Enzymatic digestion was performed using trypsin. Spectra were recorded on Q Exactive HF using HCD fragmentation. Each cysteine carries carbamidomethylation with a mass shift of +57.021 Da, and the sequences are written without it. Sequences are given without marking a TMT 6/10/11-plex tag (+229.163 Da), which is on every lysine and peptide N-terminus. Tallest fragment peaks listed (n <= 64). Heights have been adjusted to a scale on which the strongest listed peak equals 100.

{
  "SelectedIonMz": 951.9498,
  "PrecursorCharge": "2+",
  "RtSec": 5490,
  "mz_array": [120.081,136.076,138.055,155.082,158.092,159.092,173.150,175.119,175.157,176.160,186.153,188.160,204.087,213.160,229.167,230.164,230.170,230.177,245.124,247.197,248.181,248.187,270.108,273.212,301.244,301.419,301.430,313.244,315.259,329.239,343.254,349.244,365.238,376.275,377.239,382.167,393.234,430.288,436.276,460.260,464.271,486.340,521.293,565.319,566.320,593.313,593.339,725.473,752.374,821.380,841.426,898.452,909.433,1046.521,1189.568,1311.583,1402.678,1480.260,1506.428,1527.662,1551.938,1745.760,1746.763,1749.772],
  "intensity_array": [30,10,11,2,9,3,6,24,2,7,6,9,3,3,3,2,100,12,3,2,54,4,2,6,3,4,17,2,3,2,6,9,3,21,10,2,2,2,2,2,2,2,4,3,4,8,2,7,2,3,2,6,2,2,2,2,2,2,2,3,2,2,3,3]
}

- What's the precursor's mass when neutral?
  1901.885 Da = 2 × (m/z − 1.00728).

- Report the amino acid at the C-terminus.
  R, arginine.

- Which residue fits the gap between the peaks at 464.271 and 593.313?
  The residue mass of glutamate (E) is 129.043, which matches the gap of 129.042.

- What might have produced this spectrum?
  FSEFTGFSGMSFSSR, 0.99

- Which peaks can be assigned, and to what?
  - y1, 175.119
- b1, 377.239
- b2, 464.271
- b3, 593.313
- b5, 841.426
- b6, 898.452
- b9, 1189.568
- y1-NH3, 158.092
- y2-NH3, 245.124
- a1, 349.244
- a2, 436.276
- a3, 565.319
- imm. F, 120.081
- cleaved tag, 230.170

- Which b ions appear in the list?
  b1, b2, b3, b5, b6 and b9.

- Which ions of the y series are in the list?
  y1.

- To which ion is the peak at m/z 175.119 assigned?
  m/z 175.119 is due to y1, that is, the last residue (R), charge 1+.

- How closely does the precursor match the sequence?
  Computed m/z 951.9483, giving +1.6 ppm error.